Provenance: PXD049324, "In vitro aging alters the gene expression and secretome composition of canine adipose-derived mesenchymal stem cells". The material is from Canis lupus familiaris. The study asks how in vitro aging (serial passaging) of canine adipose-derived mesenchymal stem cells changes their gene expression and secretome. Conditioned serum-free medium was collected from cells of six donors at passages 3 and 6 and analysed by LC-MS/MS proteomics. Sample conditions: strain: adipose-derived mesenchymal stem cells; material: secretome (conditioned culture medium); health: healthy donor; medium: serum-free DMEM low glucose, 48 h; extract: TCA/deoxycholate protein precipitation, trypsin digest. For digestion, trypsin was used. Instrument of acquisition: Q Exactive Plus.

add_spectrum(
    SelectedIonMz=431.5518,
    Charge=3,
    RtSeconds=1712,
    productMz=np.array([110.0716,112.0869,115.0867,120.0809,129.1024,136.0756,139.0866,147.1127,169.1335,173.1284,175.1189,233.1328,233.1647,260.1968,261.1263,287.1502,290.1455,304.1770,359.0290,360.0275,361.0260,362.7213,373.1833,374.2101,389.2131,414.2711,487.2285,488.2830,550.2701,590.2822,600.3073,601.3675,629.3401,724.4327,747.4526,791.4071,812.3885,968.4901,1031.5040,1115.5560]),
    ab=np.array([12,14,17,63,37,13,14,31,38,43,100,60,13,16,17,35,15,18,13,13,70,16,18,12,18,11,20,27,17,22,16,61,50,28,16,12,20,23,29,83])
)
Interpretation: LFRPDLNM(ox)DR (90%)
Mods: oxidation on M8 | Elemental formula: C55H89N17O17S | Error: -0.6 ppm | Share of listed intensity explained: 40% | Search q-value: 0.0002 | Protein: Branched-chain-amino-acid aminotransferase (BCAT1, A0A8C0RPA1) | Residues: 181-190 | Taxon: Canis lupus | Precursor neutral mass: 1291.634 Da | Residues the ladder does not order: F2-D5, L6-M8
Identified fragments:
175.1189 y1
290.1455 y2
590.2822 y9++
629.3401 b5
373.1833 y3-CH4SO
487.2285 y4-CH4SO
600.3073 y5-CH4SO
812.3885 y7-CH4SO
968.4901 y8-CH4SO
1115.5560 y9-CH4SO
233.1647 a2
112.0869 immonium R-NH3
120.0809 immonium F